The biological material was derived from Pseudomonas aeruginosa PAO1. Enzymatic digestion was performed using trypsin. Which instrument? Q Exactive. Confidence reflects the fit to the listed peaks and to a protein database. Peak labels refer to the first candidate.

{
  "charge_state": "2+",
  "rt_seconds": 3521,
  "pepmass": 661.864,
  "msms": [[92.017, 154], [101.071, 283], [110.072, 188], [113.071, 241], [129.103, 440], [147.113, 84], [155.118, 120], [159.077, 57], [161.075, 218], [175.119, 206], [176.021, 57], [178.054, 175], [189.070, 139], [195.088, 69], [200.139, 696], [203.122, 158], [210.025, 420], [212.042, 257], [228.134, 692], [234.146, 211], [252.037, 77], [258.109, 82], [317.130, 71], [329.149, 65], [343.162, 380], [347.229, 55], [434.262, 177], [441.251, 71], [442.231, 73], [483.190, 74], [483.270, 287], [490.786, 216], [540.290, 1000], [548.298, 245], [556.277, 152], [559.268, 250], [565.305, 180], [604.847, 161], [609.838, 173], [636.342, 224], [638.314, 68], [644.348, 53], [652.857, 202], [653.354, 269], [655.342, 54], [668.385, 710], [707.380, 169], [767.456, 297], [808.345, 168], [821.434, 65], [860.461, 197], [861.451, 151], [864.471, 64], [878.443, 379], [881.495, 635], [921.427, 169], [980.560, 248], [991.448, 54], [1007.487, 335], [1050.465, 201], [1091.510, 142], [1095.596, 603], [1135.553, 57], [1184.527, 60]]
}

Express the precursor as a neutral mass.
Take the m/z, subtract 1.00728, multiply what remains by 2, and you get 1321.713 Da.

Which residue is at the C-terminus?
The residue is arginine (R).

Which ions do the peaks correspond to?
175.119 (y1 +R) | 483.270 (y5) | 540.290 (y6 +G) | 668.385 (y7 +K) | 767.456 (y8 +V) | 881.495 (y9 +N) | 441.251 (y9(2+)) | 980.560 (y10 +V) | 490.786 (y10(2+)) | 1095.596 (y11 +D) | 548.298 (y11(2+)) | 604.847 (y12(2+) +L) | 228.134 (b2 +NL) | 343.162 (b3 +D) | 442.231 (b4 +V) | 556.277 (b5 +N) | 655.342 (b6 +V) | 864.471 (y9-NH3) | 638.314 (b6-NH3) | 200.139 (a2) | 652.857 (precursor-H2O(2+)) | 653.354 (precursor-NH3(2+)) | 329.149 (internal-DVN)

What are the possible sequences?
NLDVNVKGPGPGR
Posterior probability: 0.99
Probably mixed in: GMQEGNAAMSISK (2+, m/z 662.31): 147.113 (y1) | 189.070 (b2) | 234.146 (y2) | 317.130 (b3) | 347.229 (y3) | 434.262 (y4) | 565.305 (y5) | 636.342 (y6) | 707.380 (y7) | 878.443 (y9) | 1007.487 (y10)